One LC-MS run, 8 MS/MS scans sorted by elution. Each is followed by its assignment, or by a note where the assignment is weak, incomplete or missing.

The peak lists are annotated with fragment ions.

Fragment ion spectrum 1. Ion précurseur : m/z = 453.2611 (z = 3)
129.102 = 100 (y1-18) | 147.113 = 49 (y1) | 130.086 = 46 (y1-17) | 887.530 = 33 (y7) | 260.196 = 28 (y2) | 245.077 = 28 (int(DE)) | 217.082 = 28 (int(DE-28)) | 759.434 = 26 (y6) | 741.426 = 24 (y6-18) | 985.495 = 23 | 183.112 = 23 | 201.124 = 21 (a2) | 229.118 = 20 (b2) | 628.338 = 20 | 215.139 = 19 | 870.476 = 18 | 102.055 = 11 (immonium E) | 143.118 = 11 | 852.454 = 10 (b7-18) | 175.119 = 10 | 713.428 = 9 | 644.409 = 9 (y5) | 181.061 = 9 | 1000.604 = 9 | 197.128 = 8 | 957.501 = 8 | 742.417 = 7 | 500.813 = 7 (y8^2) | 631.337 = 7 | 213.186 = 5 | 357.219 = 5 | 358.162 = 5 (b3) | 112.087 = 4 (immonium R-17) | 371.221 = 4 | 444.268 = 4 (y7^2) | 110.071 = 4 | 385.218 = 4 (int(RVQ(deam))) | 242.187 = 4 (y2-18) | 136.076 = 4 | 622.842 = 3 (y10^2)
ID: LDELKDRVQ(deam)IK, probability 0.98
Mass error: +0.1 ppm | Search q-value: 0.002 | Neutral mass: 1356.761 Da | Residues whose order the peaks leave open: R7-Q9

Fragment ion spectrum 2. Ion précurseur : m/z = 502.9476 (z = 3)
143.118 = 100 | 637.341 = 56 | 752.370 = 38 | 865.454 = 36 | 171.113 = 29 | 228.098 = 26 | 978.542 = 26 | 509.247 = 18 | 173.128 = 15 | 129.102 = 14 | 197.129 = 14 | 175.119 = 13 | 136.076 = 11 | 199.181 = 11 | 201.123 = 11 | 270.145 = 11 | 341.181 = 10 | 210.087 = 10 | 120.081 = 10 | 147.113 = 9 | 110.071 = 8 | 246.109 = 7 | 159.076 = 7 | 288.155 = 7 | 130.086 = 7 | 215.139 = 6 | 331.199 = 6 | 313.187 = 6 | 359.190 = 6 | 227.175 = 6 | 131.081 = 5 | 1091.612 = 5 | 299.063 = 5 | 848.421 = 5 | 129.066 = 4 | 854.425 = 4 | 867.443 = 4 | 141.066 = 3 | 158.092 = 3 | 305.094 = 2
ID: no confident match
Neutral mass: 1505.821 Da

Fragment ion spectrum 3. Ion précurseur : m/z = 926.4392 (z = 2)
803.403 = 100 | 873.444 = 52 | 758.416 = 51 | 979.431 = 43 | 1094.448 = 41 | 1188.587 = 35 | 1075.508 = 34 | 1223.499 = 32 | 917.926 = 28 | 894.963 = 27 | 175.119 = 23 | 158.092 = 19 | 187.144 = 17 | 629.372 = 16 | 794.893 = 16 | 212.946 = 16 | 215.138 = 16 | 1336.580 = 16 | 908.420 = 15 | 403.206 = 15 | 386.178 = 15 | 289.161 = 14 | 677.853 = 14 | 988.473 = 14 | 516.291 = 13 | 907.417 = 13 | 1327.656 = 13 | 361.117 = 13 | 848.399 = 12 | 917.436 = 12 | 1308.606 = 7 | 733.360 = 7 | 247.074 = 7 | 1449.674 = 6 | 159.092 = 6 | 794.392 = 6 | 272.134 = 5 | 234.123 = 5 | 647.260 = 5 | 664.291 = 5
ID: none found
Neutral mass: 1850.864 Da

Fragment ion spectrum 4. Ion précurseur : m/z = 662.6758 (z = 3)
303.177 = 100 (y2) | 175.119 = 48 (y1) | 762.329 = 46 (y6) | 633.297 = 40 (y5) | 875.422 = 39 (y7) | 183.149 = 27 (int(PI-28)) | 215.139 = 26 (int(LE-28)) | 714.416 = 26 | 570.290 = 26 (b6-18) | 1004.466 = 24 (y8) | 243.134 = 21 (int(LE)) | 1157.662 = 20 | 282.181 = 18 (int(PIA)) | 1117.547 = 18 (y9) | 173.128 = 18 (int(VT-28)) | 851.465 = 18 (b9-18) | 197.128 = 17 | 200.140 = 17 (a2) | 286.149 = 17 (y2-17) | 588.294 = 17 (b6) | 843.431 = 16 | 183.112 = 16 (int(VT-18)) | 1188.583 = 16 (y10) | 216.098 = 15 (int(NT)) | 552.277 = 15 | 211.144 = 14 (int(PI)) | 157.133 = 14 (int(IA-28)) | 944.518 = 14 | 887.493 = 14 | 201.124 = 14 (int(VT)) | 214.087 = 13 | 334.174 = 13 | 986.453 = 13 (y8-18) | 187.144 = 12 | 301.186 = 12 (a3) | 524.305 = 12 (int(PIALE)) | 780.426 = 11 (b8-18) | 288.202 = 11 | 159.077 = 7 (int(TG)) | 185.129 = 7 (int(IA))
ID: QVTTGTPIALEIQ(deam)NTDQR, probability 0.98
Mass error: -0.5 ppm | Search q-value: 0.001 | Neutral mass: 1985.006 Da | Residues whose order the peaks leave open: Q1-T6, P7-I8, N14-D16

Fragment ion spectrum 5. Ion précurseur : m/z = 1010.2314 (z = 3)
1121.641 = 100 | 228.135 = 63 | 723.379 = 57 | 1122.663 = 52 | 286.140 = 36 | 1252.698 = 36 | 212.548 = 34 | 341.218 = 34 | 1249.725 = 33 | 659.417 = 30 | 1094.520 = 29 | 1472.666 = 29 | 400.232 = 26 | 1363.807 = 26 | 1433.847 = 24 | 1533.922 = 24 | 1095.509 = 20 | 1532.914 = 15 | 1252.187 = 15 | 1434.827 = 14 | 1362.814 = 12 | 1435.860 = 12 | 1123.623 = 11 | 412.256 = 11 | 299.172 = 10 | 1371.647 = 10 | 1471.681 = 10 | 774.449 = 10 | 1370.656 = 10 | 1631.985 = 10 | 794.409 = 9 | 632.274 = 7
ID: unidentified
Neutral mass: 3027.672 Da

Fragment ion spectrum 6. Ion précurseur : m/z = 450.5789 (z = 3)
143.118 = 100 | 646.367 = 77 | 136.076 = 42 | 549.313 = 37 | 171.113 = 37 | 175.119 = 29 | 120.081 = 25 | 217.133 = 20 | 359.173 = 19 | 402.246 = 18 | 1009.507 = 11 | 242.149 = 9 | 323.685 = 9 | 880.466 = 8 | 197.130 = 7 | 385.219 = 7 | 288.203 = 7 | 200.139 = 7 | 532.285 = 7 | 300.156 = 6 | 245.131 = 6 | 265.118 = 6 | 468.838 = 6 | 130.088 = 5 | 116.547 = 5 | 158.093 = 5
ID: unassigned
Neutral mass: 1348.715 Da

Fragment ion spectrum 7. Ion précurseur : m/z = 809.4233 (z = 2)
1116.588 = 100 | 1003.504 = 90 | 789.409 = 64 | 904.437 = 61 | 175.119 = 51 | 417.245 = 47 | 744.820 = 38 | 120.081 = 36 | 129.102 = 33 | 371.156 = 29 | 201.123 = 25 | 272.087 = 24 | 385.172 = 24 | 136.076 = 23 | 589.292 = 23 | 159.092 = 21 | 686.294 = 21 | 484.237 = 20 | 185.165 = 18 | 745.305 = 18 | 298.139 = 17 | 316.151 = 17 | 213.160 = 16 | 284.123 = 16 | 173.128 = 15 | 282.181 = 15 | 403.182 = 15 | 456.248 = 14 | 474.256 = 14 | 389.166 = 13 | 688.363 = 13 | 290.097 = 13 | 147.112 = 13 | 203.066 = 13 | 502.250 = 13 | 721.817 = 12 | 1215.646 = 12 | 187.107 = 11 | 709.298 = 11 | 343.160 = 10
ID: no peptide assigned
Neutral mass: 1616.832 Da

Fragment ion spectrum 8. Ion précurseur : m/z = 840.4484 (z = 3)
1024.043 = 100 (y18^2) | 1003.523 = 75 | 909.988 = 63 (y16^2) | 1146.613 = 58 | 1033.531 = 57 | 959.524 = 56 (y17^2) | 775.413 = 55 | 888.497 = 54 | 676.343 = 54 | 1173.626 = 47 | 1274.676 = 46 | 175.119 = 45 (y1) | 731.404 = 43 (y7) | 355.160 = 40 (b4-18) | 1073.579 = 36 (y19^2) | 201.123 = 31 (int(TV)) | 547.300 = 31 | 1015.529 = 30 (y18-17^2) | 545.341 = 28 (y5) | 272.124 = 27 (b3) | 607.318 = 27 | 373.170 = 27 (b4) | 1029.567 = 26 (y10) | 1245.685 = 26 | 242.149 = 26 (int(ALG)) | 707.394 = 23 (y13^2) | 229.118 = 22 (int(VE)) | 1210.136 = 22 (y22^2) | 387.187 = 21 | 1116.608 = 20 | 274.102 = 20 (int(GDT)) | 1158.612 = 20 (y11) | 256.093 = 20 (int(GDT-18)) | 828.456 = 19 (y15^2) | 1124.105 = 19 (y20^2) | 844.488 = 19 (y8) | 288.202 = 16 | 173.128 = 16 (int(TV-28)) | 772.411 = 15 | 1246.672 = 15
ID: VGDTVEVYLERVENALGEAVLSR isolated at M+1, probability 0.99
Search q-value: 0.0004 | Neutral mass: 2518.323 Da (M+1 peak) | Residues whose order the peaks leave open: G2-D3, L9-E10, R11-V12, N14-A15, G17-E18, A19-S22

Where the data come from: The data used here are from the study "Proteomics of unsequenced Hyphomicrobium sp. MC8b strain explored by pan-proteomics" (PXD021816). Source species: Hyphomicrobium sp. MC8b. Sample conditions: strain: MC8b; material: cells; medium: mineral minimal medium; time: exponential phase; genome: PRJEB40967. Proteins were digested with trypsin. Analysis was carried out on Q Exactive HF.